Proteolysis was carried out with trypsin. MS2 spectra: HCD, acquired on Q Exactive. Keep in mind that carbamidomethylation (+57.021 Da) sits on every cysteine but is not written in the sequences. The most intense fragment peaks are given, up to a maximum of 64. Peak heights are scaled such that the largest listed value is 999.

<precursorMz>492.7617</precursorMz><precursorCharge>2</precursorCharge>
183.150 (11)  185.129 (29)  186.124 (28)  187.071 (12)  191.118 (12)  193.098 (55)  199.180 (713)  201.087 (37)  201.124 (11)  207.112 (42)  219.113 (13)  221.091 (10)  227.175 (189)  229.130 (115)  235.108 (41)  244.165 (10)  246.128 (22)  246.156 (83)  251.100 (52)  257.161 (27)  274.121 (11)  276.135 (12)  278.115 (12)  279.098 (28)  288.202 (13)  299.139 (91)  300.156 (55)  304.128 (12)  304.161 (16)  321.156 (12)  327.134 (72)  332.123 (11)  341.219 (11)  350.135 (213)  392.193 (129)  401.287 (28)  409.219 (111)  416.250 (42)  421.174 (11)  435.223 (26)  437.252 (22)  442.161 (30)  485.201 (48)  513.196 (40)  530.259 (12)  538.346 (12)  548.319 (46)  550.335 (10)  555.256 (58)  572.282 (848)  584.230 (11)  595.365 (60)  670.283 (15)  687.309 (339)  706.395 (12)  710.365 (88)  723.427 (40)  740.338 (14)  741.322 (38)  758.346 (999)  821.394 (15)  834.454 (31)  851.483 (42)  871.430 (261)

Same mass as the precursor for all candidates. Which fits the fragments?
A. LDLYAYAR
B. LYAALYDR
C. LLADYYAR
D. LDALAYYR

Best fit: C
Ion matches (b and y): 3 for A, 1 for B, 7 for C and 3 for D.

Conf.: near certain, 99%
Interpreted peaks:
185.129: LA internal
187.071: AD internal
199.180: a2
207.112: YA-CO internal
227.175: b2
229.130: y2-NH3
235.108: YA internal
246.156: y2
251.100: DY-CO internal
279.098: DY internal
299.139: YY-CO internal
300.156: LAD internal
327.134: YY internal
350.135: ADY internal
392.193: y3-NH3
409.219: y3
442.161: DYY internal
513.196: ADYY internal
555.256: y4-NH3
572.282: y4
670.283: y5-NH3
687.309: y5
740.338: y6-H2O
741.322: y6-NH3
758.346: y6
871.430: y7